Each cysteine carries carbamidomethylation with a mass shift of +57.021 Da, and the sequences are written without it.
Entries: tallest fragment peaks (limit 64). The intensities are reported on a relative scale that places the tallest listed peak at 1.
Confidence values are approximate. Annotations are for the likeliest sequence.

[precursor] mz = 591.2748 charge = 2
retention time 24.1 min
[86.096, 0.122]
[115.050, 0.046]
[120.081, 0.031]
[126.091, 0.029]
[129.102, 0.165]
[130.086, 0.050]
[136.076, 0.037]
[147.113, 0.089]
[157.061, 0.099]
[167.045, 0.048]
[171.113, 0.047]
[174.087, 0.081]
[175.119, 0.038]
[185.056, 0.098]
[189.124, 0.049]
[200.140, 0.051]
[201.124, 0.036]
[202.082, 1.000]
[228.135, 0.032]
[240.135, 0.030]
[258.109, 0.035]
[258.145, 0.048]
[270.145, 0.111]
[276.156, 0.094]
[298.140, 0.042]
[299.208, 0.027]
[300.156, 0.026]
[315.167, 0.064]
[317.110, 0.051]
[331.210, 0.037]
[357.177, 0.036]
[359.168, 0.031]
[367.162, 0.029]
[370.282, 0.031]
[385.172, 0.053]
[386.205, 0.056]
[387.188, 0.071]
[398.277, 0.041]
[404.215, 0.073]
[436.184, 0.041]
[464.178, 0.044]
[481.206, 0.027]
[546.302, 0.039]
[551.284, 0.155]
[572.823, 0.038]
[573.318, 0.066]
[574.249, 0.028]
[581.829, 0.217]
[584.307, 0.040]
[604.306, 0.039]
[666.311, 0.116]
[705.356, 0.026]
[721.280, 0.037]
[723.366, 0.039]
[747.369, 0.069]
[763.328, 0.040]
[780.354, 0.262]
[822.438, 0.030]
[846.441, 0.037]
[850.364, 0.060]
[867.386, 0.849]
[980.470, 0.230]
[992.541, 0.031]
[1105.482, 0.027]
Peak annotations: 147.113 [y1], 276.156 [y2], 404.215 [y3], 551.284 [y4], 666.311 [y5], 780.354 [y6], 867.386 [y7], 980.470 [y8], 202.082 [b2], 315.167 [b3], 129.102 [y1-H2O], 130.086 [y1-NH3], 258.145 [y2-H2O], 386.205 [y3-H2O], 387.188 [y3-NH3], 763.328 [y6-NH3], 850.364 [y7-NH3], 185.056 [b2-NH3], 298.140 [b3-NH3], 385.172 [b4-NH3], 174.087 [a2], 200.140 [internal-NI-CO], 201.124 [internal-IS], 228.135 [internal-NI], 258.109 [internal-QE], 317.110 [internal-SND], 464.178 [internal-SNDF], 86.096 [immonium L/I], 120.081 [immonium F]
Suggested sequence: SNISNDFQEK [99%]
Mods: none; Elemental formula: C49H76N14O20; Theoretical neutral mass: 1180.5360 Da; Share of listed intensity explained: 72%; Cleavages seen: 8 of 9; Measured neutral mass: 1180.535 Da

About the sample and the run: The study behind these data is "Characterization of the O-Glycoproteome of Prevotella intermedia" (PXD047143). Sampled organism(s): Prevotella intermedia ATCC 25611 = DSM 20706. Recorded for this sample: strain: ATCC 25611. Proteins were proteolysed with trypsin. Which instrument? Orbitrap Fusion Lumos.